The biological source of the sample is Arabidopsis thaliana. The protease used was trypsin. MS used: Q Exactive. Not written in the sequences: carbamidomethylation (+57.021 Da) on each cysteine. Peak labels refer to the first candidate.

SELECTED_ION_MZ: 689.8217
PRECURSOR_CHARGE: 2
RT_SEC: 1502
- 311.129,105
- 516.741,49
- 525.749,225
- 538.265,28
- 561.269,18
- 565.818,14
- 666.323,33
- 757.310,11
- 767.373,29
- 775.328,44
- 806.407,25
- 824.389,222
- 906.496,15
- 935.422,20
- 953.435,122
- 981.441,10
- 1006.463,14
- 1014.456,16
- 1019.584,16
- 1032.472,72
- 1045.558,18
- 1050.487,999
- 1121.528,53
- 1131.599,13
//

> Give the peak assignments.
  516.741 y9-H2O++
  525.749 y9++
  538.265 y4
  561.269 y10++
  666.323 y5
  767.373 y6
  824.389 y7
  935.422 y8-H2O
  953.435 y8
  1032.472 y9-H2O
  1050.487 y9
  1121.528 y10

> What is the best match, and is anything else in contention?
(+42.01)-AGSAPEGTQFDTR
Confidence: 99%
Other contenders: nothing close

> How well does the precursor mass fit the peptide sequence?
Calculated m/z: 689.8153; error: +9.3 ppm.

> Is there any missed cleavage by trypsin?
No missed cleavages.

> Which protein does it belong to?
Eukaryotic initiation factor 4A-2 (TIF4A-2, P41377), residues 2 to 14; it is shared, with other genes numbering 1.

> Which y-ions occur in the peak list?
y4, y5, y6, y7, y8, y9 and y10.